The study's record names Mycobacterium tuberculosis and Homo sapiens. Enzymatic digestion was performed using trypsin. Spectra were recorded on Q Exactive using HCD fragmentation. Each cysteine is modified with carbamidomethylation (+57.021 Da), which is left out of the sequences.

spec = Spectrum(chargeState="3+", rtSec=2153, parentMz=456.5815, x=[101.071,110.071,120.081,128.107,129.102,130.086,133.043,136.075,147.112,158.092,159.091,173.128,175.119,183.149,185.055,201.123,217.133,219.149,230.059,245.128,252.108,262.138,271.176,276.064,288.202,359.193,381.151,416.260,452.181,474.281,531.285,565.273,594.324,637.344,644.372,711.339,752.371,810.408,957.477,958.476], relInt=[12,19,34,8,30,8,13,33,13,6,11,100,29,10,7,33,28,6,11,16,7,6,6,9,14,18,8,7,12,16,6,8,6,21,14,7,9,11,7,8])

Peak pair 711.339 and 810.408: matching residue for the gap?
It works out to 99.069, which fits valine (V) (residue mass 99.068).

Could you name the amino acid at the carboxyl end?
Lysine (K).

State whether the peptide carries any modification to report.
None to report.

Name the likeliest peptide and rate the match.
TVLPFVNTHPDK
Reliability: 0.99
Close rivals: none in contention

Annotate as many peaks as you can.
173.128 a2; 120.081 F immonium; 201.123 b2; 129.102 y1-H2O; 217.133 int. PF-CO; 110.071 H immonium; 359.193 y3; 245.128 int. PF; 147.112 y1; 810.408 y7; 958.476 y8 iso1; 130.086 y1-NH3; 711.339 y6; 957.477 y8; 262.138 y2

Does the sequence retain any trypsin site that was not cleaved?
It has none.